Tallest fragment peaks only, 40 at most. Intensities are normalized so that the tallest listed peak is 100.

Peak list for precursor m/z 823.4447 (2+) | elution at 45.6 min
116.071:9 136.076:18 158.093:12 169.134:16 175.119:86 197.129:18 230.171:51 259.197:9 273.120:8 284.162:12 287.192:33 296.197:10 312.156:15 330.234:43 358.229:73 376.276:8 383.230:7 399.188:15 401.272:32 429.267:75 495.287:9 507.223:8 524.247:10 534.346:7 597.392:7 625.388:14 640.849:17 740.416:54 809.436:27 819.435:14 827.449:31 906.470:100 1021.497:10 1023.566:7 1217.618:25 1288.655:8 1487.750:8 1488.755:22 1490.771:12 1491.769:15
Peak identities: 175.119 (y1), 524.247 (y4), 819.435 (y7), 906.470 (y8), 1021.497 (y9), 1217.618 (y11), 1288.655 (y12), 287.192 (b1), 358.229 (b2), 429.267 (b3), 625.388 (b5), 740.416 (b6), 827.449 (b7), 1023.566 (b9), 158.093 (y1-17), 273.120 (y2-17), 507.223 (y4-17), 809.436 (b7-18), 259.197 (a1), 330.234 (a2), 401.272 (a3), 597.392 (a5), 169.134 (int. PV-28), 197.129 (int. PV), 284.162 (int. SPV), 296.197 (int. PVV), 312.156 (int. PVD), 383.230 (int. SPVV), 399.188 (int. PVDS), 136.076 (Imm-Y), 230.171 (cleaved tag)
Potential peptides:
#1 (tmt)-GAAPVDSPVVYADR (99%)
Calculated mass: 1644.8674 Da
Explained intensity: 89%
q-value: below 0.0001
Source protein: LIM and cysteine-rich domains protein 1 (Lmcd1, Q8VEE1)
Protein's organism: Mus musculus
Neutral mass: 1644.875 Da
Order not fixed by the main ion series: P4-V5, P8-V9, Y11-D13

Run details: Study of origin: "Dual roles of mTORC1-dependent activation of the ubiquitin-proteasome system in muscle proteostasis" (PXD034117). Source species: Mus musculus. Sample details: material: skeletal muscle. The proteins were cleaved with trypsin. Which instrument? Q Exactive HF.